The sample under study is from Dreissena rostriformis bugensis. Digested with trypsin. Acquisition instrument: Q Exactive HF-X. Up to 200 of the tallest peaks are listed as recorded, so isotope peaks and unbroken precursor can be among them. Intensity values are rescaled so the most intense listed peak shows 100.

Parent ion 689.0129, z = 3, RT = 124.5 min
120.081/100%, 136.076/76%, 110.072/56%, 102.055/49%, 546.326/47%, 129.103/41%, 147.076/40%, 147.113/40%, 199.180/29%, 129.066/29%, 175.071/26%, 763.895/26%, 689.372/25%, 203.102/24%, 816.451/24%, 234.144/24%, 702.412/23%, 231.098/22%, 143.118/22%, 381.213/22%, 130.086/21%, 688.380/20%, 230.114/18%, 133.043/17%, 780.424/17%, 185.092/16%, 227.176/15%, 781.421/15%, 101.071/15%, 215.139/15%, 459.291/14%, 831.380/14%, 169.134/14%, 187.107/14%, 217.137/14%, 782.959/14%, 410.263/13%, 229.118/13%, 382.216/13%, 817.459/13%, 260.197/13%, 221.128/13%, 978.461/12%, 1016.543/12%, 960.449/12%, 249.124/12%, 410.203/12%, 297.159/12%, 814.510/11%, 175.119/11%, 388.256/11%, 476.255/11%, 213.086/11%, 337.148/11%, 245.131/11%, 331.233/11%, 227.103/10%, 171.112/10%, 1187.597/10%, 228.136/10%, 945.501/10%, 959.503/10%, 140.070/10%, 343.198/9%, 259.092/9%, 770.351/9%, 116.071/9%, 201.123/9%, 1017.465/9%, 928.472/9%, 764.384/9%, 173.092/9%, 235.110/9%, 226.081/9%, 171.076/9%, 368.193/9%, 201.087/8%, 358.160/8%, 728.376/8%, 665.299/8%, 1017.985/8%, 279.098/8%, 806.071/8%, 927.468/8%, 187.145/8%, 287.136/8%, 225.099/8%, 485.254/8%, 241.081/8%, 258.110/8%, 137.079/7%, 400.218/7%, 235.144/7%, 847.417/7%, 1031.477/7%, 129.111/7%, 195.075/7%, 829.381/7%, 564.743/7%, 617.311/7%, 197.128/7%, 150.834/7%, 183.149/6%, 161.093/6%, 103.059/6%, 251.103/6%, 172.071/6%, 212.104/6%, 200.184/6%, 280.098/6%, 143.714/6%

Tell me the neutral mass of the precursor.
2064.017 Da, which is the difference m/z − 1.00728 multiplied by 3.

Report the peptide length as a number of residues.
It has 20 residues.

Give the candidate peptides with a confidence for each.
LMTQLEDFAAENGVSAGALK (99%)

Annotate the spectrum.
y1 147.11, y2 260.20, y3 331.23, y4 388.26, y5 459.29, y6 546.33, y8 702.41, y9 816.45, y10 945.50, y11 1016.54, b2 245.13, b7 831.38, b8 978.46, y1-H2O 129.10, y1-NH3 130.09, y8-NH3^2 343.20, y9-NH3^2 400.22, y10-NH3 928.47, b8-H2O 960.45, b9-H2O 1031.48, a2 217.14, SAGA internal 287.14, LED internal 358.16, immonium Q 101.07, immonium E 102.06, immonium F 120.08, immonium E M+1 103.06, y9 M+1 817.46

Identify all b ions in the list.
b2, b7 and b8.